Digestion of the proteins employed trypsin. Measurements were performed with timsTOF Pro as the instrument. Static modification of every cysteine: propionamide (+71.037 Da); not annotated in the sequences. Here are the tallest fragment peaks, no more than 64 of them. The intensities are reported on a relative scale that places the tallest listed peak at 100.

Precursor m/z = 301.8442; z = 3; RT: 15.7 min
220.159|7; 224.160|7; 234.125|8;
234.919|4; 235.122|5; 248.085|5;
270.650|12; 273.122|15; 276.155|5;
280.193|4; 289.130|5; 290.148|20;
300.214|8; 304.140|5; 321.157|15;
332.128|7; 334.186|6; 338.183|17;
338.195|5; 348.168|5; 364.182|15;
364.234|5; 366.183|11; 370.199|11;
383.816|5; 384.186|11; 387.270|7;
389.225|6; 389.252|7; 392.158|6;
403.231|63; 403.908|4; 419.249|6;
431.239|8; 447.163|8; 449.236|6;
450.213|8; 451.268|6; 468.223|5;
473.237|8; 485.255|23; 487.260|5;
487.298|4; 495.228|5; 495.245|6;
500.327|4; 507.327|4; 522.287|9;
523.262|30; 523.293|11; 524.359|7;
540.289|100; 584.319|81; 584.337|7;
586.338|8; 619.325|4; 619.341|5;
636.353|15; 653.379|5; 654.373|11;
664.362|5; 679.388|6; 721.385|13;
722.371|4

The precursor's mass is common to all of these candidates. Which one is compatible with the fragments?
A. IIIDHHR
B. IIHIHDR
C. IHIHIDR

C, sequence IHIHIDR.

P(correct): 95%
Explained peaks: 270.65 -> y4 2+; 273.12 -> y2-NH3; 290.15 -> y2; 364.23 -> b3; 403.23 -> y3; 522.29 -> y4-H2O; 523.26 -> y4-NH3; 540.29 -> y4; 636.35 -> y5-NH3; 653.38 -> y5